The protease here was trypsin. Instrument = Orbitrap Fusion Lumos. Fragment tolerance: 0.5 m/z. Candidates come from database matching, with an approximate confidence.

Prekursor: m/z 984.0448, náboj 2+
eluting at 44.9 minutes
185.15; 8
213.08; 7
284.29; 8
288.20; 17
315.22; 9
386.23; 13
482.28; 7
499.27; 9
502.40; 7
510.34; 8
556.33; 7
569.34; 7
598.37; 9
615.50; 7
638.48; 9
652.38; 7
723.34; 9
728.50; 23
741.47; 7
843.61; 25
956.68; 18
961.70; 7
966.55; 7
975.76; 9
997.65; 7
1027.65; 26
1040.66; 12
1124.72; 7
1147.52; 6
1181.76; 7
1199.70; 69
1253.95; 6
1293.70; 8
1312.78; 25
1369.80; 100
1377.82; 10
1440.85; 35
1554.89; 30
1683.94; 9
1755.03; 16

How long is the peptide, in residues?
18 residues long.

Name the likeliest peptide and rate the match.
{"VLAENAGLD[Carbamidomethyl]AIDLLVDLR": 0.90}

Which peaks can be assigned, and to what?
ion	m/z
y2	288.20
y4	502.40
y5	615.50
y6	728.50
y7	843.61
y8	956.68
y9	1027.65
y10	1199.70
y11	1312.78
y12	1369.80
y13	1440.85
y14	1554.89
y15	1683.94
y16	1755.03
b2	213.08
b3	284.29
b6	598.37
b11	1124.72
y3-NH3	386.23
y10-H2O	1181.76
b5-NH3	510.34
b7-NH3	638.48
a2	185.15
a5	499.27

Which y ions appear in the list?
y2, y4, y5, y6, y7, y8, y9, y10, y11, y12, y13, y14, y15 and y16.